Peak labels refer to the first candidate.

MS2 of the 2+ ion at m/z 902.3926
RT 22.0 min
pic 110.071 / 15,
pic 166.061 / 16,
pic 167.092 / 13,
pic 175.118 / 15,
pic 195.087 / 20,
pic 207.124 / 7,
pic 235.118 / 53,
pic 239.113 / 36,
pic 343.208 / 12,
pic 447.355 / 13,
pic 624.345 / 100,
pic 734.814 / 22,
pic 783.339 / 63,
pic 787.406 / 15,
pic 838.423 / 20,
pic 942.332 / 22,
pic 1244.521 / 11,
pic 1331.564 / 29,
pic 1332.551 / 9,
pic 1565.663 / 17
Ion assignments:
175.118: y1
343.208: y3
624.345: y6
787.406: y7
1244.521: y10
1331.564: y11
734.814: y12²⁺
1565.663: y13
783.339: y13²⁺
239.113: b2
207.124: internal-HP-CO
235.118: internal-HP
110.071: Imm-H
Potential peptides:
1) THPHSC(cam)C(cam)HYPPSPAR [0.99]
Modifications: carbamidomethylation on C6 and carbamidomethylation on C7
Mass error: -1.3 ppm
Neutral mass: 1802.771 Da

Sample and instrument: The sample analysed here came from Mus musculus. Experimental condition: strain: CD1; material: plasma; extract: heparin-bound fraction; health: normal pancreas. The peptides result from digestion with trypsin. MS instrument: Q Exactive.